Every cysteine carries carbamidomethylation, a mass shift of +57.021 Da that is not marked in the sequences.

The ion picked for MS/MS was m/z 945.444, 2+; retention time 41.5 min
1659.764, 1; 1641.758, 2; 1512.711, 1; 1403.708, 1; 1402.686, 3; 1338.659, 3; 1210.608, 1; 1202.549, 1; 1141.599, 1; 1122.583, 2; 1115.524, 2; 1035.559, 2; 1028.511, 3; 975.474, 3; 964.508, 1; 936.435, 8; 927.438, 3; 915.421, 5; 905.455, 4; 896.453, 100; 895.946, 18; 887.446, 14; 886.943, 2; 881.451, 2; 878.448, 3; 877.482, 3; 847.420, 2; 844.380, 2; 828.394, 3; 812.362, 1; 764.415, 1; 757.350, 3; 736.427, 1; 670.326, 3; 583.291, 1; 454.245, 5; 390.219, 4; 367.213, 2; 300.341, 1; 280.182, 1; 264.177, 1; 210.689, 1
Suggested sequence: R(+6.02)TGS(+79.97)SSSILSASSESSEK(+4.03) [more likely than not, 80%] / R(+6.02)TGSSSS(+79.97)ILSASSESSEK(+4.03) [less likely, 5%]
Peak labels (best match):
ion	m/z
b2	264.177
y2	280.182
y3	367.213
b4-H3PO4	390.219
y4	454.245
y5	583.291
y6	670.326
y7	757.350
y8	828.394
b8-H2O	844.380
b9-H3PO4	877.482
precursor-H3PO4^2	896.453
y9	915.421
precursor-H2O^2	936.435
b10-H3PO4	964.508
b9	975.474
y10	1028.511
b11-H3PO4	1035.559
b11-H2O	1115.524
b12-H3PO4	1122.583
y11	1141.599
b12-H2O	1202.549
y12-H2O	1210.608
b14-H3PO4	1338.659
y14	1402.686
b16-H3PO4	1512.711
b17-H3PO4	1641.758

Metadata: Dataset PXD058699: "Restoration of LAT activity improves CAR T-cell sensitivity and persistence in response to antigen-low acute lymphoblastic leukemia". Sampled organism(s): Homo sapiens. The study asks why CD22BBz CAR T-cells respond poorly to antigen-low leukemia, using SILAC phosphoproteomics. CD22BBz CAR Jurkat cells were co-incubated for 15 minutes with NALM6 cells expressing wild-type or low CD22. Heavy and light CAR-Jurkat cells were mixed per replicate, with label-flip in two of four replicates. Sample conditions: strain: Jurkat (CD22BBz CAR clone) co-incubated with NALM6; material: cells; time: 15 min co-incubation; extract: phosphopeptides (TiO2 and Fe-NTA enrichment); fraction: high pH fraction 11. Digested with trypsin. For these measurements the instrument was Q Exactive HF-X and fragmentation was done by HCD.